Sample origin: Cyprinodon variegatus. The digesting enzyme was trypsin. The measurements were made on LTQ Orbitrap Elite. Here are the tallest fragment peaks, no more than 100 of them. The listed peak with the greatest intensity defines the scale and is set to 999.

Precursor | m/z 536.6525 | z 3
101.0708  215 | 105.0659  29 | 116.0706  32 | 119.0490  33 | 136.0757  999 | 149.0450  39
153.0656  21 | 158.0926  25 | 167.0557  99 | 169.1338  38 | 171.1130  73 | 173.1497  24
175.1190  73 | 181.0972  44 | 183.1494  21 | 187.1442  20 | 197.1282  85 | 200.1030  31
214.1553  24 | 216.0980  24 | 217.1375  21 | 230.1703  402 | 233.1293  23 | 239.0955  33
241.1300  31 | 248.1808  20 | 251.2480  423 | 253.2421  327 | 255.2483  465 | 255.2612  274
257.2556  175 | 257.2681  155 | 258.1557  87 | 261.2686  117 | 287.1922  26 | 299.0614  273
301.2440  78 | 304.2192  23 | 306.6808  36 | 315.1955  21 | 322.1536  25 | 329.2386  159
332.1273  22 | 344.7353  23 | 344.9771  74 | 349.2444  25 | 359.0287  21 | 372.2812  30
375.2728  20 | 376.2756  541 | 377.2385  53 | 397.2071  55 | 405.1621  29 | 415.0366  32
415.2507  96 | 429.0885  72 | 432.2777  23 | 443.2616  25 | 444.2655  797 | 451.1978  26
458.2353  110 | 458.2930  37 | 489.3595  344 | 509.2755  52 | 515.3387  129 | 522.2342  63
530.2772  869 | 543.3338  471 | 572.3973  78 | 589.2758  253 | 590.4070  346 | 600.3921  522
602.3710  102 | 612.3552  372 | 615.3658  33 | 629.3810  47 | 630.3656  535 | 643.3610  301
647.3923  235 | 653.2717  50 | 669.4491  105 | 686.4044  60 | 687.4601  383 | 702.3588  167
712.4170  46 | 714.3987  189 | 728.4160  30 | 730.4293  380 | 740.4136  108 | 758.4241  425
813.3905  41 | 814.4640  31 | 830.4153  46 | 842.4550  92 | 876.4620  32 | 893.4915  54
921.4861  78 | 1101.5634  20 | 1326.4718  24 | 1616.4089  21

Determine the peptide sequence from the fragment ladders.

Charge 3+ and m/z 536.6525 put the neutral mass of the precursor at 1606.936 Da.

Beginning at water plus a proton (19.018), read the y ions from the C-terminus:
y1 376.2756: +357.2578 = K(+229.16)
y2 489.3595: +113.0839 = L/I
y3 590.4070: +101.0475 = T
y4 687.4601: +97.0531 = P
Difference between MH+ and the last y ion: 920.48 = a gap of unknown composition

Reading the b ions from the N-terminus, with a proton (1.007) as the start:
b1 329.2386: +328.2313 = V with the terminal +229.16
b2 444.2655: +115.0269 = D
b3 543.3338: +99.0683 = V
b4 630.3656: +87.0318 = S
b5 758.4241: +128.0585 = Q
b6 921.4861: +163.0620 = Y

The peptide [TMT6plex]-VDVSQYPTIK[TMT6plex] is the match, with a theoretical mass of 1606.934 Da. Caveat: nothing in these steps tells L from I.

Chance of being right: 0.99
Explained peaks:
136.0757  imm Y
444.2655  b2
376.2756  y1
630.3656  b4
543.3338  b3
758.4241  b5
230.1703  cleaved tag
687.4601  y4
730.4293  a5
612.3552  b4-18
590.4070  y3
489.3595  y2
101.0708  imm Q
329.2386  b1
515.3387  a3
740.4136  b5-18
669.4491  y4-18
602.3710  a4
572.3973  y3-18
301.2440  a1
921.4861  b6
893.4915  a6
287.1922  y3-17^2
216.0980  int. SQ